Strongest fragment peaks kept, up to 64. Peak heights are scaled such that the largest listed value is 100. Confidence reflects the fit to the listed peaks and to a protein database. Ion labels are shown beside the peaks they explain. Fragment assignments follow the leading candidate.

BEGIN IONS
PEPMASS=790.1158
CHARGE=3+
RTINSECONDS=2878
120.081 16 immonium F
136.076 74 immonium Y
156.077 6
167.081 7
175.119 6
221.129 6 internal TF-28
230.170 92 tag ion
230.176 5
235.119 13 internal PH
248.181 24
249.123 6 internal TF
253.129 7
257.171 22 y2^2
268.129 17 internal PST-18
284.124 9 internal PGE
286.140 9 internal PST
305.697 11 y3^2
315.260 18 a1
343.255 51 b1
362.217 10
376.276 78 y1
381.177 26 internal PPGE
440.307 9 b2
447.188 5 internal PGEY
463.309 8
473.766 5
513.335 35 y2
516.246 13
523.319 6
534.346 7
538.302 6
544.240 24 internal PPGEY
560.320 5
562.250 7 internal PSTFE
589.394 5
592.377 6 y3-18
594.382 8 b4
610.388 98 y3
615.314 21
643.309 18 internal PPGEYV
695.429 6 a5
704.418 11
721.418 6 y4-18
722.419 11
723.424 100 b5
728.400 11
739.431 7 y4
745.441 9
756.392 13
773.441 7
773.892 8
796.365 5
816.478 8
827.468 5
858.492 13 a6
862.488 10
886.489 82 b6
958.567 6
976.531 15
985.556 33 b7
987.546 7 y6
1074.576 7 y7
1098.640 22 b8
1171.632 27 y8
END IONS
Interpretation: [TMT6plex]-LPPGEYVLVPSTFEPHK[TMT6plex]
Estimated probability: 0.98
Modifications: a TMT 6/10/11-plex tag on the N-terminus and a TMT 6/10/11-plex tag on K17; Calculated monoisotopic mass: 2367.3244 Da; Error: +0.5 ppm; Bond coverage: 14 of 16; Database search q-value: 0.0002; Species: Rattus norvegicus; Order not shown by the fragments: P3-G4, T12-F13

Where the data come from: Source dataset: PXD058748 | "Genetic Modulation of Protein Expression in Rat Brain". The specimen is from Rattus norvegicus. Conditions of this sample: material: whole brain. Digestion: trypsin. Spectra were acquired by HCD fragmentation; the instrument was Orbitrap Fusion.